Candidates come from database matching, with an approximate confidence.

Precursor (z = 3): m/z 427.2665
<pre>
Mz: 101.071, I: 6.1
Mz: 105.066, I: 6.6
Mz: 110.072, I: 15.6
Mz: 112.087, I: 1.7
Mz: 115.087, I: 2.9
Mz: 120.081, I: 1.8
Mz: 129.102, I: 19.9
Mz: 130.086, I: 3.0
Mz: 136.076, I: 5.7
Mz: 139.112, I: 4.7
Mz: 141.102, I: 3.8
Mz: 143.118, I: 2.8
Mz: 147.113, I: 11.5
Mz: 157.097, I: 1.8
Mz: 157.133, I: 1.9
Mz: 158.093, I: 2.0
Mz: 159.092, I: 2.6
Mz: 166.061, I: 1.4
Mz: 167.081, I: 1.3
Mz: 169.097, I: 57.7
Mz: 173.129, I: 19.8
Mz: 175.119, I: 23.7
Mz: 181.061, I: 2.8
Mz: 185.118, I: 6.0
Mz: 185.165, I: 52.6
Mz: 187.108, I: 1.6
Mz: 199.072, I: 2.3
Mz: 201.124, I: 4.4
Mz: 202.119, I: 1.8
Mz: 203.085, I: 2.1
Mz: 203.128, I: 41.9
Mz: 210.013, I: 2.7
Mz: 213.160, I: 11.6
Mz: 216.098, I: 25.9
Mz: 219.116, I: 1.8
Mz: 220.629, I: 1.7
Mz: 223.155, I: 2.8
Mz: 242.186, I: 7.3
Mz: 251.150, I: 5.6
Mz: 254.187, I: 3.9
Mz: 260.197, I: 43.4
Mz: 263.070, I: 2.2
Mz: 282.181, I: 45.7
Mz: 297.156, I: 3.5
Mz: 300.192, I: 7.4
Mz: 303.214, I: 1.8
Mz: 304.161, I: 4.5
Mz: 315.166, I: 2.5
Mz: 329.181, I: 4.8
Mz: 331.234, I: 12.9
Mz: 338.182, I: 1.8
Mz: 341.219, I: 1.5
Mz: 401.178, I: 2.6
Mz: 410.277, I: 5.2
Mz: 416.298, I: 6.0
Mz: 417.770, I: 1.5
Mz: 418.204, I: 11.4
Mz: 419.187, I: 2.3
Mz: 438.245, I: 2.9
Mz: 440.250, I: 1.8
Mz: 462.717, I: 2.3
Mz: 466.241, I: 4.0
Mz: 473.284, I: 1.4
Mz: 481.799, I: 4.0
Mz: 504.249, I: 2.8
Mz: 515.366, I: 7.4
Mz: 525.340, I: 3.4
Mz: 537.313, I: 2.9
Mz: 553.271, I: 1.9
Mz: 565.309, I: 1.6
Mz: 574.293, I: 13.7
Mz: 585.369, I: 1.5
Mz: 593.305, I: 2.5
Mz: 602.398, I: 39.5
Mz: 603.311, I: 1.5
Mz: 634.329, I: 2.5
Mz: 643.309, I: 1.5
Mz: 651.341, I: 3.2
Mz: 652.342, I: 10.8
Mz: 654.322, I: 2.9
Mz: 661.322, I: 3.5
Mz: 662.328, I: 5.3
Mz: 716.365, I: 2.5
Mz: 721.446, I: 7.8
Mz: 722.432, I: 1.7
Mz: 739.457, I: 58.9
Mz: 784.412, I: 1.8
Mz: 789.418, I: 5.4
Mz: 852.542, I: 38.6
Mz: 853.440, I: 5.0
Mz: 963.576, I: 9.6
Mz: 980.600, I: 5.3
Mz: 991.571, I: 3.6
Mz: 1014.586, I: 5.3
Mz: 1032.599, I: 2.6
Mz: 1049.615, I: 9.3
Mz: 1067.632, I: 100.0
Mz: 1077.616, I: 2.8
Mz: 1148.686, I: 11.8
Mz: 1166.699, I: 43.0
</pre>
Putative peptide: IVSQLHSVLKR - 99%
Formula: C57H102N18O15 | Theoretical neutral mass: 1278.7772 Da | Precursor error: +0.4 ppm | Explained intensity: 65% | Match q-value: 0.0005 | From protein: DUF373 family protein (NCAV_0927, A0A2K5AR73) | Protein's organism: Candidatus Nitrosocaldus | Neutral mass: 1278.778 Da | Order taken from the database: none
Explained peaks: 175.119 y1, 303.214 y2, 416.298 y3, 515.366 y4, 602.398 y5, 739.457 y6, 852.542 y7, 980.600 y8, 1067.632 y9, 1166.699 y10, 213.160 b2, 300.192 b3, 158.093 y1-17, 585.369 y5-17, 721.446 y6-18, 722.432 y6-17, 417.770 y7-18^2, 963.576 y8-17, 481.799 y8-18^2, 1049.615 y9-18, 1148.686 y10-18, 282.181 b3-18, 185.165 a2, 169.097 internal-VS-18, 187.108 internal-VS, 216.098 internal-SQ, 223.155 internal-LH-28, 242.186 internal-LK, 251.150 internal-LH, 297.156 internal-VSQ-18, 315.166 internal-VSQ, 329.181 internal-SQL, 338.182 internal-LHS, 466.241 internal-SQLH, 101.071 Q immonium, 110.072 H immonium, 112.087 R-17 immonium

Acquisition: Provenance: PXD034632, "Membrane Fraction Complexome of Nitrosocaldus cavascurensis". Origin (species): Candidatus Nitrosocaldus cavascurensis. Experimental condition: material: cell membrane fraction; medium: freshwater medium with 1 mM ammonium chloride and 1 mM pyruvate; setting: bioreactor batch culture at 68 °C, pH 7.0; extract: n-dodecyl-beta-D-maltoside solubilized membrane proteins, blue-native PAGE gel bands. Protein cleavage by trypsin. Instrument = Q Exactive HF. Fragment m/z values are singly charged equivalents where a charge could be assigned, and as recorded otherwise.